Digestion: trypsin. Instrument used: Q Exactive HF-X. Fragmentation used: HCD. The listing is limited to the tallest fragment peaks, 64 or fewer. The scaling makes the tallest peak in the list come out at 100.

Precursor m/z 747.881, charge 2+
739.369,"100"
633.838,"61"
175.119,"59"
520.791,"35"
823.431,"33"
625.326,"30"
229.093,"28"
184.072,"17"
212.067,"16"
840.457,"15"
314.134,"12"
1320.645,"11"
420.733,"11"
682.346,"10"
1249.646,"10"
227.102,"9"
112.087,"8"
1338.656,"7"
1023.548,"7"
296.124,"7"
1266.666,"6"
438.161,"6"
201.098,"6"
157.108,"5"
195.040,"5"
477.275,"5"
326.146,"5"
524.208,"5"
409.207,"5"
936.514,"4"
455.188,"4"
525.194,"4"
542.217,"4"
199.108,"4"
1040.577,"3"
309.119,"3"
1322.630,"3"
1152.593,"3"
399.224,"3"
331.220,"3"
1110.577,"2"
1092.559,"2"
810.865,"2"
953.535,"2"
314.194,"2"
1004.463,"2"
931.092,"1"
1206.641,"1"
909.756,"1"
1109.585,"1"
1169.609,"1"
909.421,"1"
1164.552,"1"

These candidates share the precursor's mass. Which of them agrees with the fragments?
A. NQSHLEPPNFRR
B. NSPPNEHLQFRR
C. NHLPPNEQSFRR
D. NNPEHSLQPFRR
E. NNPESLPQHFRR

Result: E, NNPESLPQHFRR.

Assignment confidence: 99%
Peak identities: 112.09 -> imm. R-NH3, 157.11 -> y1-H2O, 175.12 -> y1, 199.11 -> internal PE-CO, 201.10 -> a2, 212.07 -> b2-NH3, 227.10 -> internal PE, 229.09 -> b2, 296.12 -> internal PES-H2O, 309.12 -> b3-NH3, 314.13 -> internal PES, 314.19 -> y2-NH3, 326.15 -> b3, 331.22 -> y2, 420.73 -> y6^2+, 438.16 -> b4-NH3, 455.19 -> b4, 477.28 -> y7^2+, 520.79 -> y8^2+, 524.21 -> b5-H2O, 525.19 -> b5-NH3, 542.22 -> b5, 625.33 -> y10-NH3^2+, 633.84 -> y10^2+, 682.35 -> y11-NH3^2+, 739.37 -> p-NH3^2+, 823.43 -> y6-NH3, 840.46 -> y6, 936.51 -> y7-NH3, 953.54 -> y7, 1023.55 -> y8-NH3, 1040.58 -> y8, 1152.59 -> y9-NH3, 1164.55 -> b10, 1169.61 -> y9, 1249.65 -> y10-NH3, 1266.67 -> y10, 1320.65 -> b11